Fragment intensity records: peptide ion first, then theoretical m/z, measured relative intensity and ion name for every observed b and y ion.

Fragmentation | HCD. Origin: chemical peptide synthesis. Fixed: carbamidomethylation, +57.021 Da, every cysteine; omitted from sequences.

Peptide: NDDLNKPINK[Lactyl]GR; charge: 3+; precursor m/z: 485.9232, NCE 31
175.119	545	y1
230.077	210	b2
232.140	107	y2
273.653	12	y4 2+
345.104	73	b3
378.722	142	y6 2+
442.769	88	y7 2+
455.735	38	b8 2+
499.791	176	y8 2+
546.299	297	y4
556.333	147	y9 2+
613.846	220	y10 2+
641.325	187	b11 2+
671.360	184	y11 2+
756.436	999	y6
998.574	43	y8

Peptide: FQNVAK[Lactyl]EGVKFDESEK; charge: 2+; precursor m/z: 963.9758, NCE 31
147.113	522	y1
276.134	743	b2
276.155	205	y2
363.187	351	y3
390.177	876	b3
489.246	337	b4
492.230	118	y4
560.283	229	b5
607.257	145	y5
719.857	92	y12 2+
754.325	126	y6
826.402	136	b14 2+
826.412	136	y14 2+
882.420	126	y7
889.441	106	b7
890.923	298	b15 2+
946.463	999	b8
981.489	104	y8
1038.510	290	y9
1045.531	12	b9
1167.553	355	y10
1367.669	329	y11
1435.722	66	b12
1438.706	485	y12
1564.764	18	b13
1651.796	188	b14
1651.817	188	y14
1780.839	29	b15

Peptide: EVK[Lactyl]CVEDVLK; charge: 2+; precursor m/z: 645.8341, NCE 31
147.113	999	y1
229.118	234	b2
260.197	634	y2
302.171	38	y5 2+
359.265	336	y3
429.234	188	b3
474.292	325	y4
531.779	10	y8 2+
603.335	748	y5
688.333	10	b5
702.403	786	y6
1031.471	17	b8
1144.555	8	b9
1161.618	25	y9

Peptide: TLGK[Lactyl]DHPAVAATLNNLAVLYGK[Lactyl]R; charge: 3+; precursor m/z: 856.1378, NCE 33
175.119	102	y1
215.139	107	b2
272.160	10	b3
375.235	43	y2
432.257	240	y3
446.730	9	b8 2+
472.277	16	b4
496.264	33	b9 2+
531.783	41	b10 2+
567.301	42	b11 2+
587.304	25	b5
595.320	457	y4
617.825	60	b12 2+
674.367	29	b13 2+
708.404	602	y5
724.362	126	b6
731.388	64	b14 2+
788.410	159	b15 2+
807.472	602	y6
821.415	9	b7
844.952	151	b16 2+
878.509	999	y7
892.452	57	b8
991.521	110	b9
991.594	139	y8
1062.558	175	b10
1105.636	156	y9
1133.595	235	b11
1176.637	21	y21 2+
1219.679	230	y10
1234.643	156	b12
1332.763	35	y11
1347.727	83	b13
1433.811	20	y12
1461.770	49	b14
1575.812	20	b15
1688.897	10	b16
1759.934	8	b17

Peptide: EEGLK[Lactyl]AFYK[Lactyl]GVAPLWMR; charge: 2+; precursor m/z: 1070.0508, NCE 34
175.119	627	y1
259.092	105	b2
306.159	180	y2
316.114	243	b3
429.198	57	b4
492.239	205	y3
629.314	53	b5
700.351	50	b6
702.376	765	y5
773.413	554	y6
847.420	34	b7
872.481	121	y7
929.503	999	y8
1129.619	613	y9
1292.682	490	y10
1366.689	79	b11
1439.750	415	y11
1510.787	460	y12
1710.904	70	y13

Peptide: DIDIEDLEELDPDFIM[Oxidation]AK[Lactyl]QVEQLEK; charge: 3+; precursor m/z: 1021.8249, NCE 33
147.113	185	y1
229.118	681	b2
276.155	193	y2
344.145	999	b3
389.239	229	y3
457.229	230	b4
517.298	194	y4
586.272	246	b5
646.332	355	y10 2+
646.341	355	y5
701.299	199	b6
745.409	195	y6
814.383	122	b7
873.468	282	y7
882.448	147	y14 2+
943.425	132	b8
1072.468	122	b9
1073.584	316	y8
1144.621	504	y9
1185.552	48	b10
1291.656	344	y10
1404.740	142	y11
1551.809	60	y12
1763.888	114	y14

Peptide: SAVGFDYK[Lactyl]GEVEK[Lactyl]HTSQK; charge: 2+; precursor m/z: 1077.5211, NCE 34
147.113	79	y1
159.076	226	b2
258.145	236	b3
275.171	54	y2
315.166	221	b4
362.203	179	y3
462.235	51	b5
463.251	297	y4
577.262	77	b6
600.310	504	y5
707.862	76	y11 2+
740.325	62	b7
789.394	34	y12 2+
800.426	320	y6
920.442	40	y14 2+
929.469	291	y7
940.439	94	b16 2+
940.441	94	b8
948.952	61	y15 2+
998.487	64	y16 2+
1028.537	273	y8
1157.580	125	y9
1214.601	999	y10
1414.717	329	y11
1577.781	213	y12
1692.807	210	y13
1896.897	86	y15

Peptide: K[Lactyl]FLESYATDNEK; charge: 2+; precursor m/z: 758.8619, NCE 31
147.113	700	y1
276.155	147	y2
348.192	999	b2
390.198	330	y3
461.276	731	b3
505.225	164	y4
564.266	29	b9 2+
585.270	31	y10 2+
590.318	106	b4
606.273	376	y5
621.288	69	b10 2+
677.310	146	y6
677.350	144	b5
840.373	315	y7
840.414	18	b6
927.405	782	y8
1056.448	456	y9
1169.532	754	y10
1316.600	121	y11

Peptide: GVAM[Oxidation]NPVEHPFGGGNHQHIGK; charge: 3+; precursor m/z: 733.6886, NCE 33
147.113	128	y1
157.097	766	b2
204.134	127	y2
228.134	999	b3
317.218	186	y3
454.277	292	y4
582.336	156	y5
624.815	26	y12 2+
693.345	45	y13 2+
757.866	34	y14 2+
855.927	256	y16 2+
912.948	68	y17 2+
986.466	96	y18 2+
1021.984	75	y19 2+
1248.623	81	y12

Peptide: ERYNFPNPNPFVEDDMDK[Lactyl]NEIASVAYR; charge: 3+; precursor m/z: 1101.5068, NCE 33
175.119	453	y1
338.182	203	y2
409.219	498	y3
508.288	128	y4
563.257	160	b4
566.762	99	b9 2+
595.320	406	y5
666.357	661	y6
710.326	505	b5
779.441	450	y7
807.378	79	b6
908.484	304	y8
921.421	865	b7
1022.527	575	y9
1132.517	999	b9
1222.643	318	y10
1337.670	470	y11
1376.638	152	b11
1468.710	187	y12
1475.707	72	b12
1583.737	156	y13
1698.764	230	y14
1827.807	98	y15
1926.875	85	y16

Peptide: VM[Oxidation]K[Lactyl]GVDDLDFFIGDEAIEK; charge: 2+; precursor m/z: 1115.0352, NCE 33
147.113	151	y1
247.111	435	b2
276.155	281	y2
389.239	252	y3
447.227	326	b3
460.277	276	y4
504.249	390	b4
589.319	393	y5
603.317	103	b5
704.346	92	y6
761.368	999	y7
833.371	91	b7
874.452	371	y8
1021.520	388	y9
1061.482	100	b9
1168.589	422	y10
1283.615	366	y11
1396.699	154	y12
1511.726	140	y13
1626.753	303	y14
1725.822	74	y15
1782.843	137	y16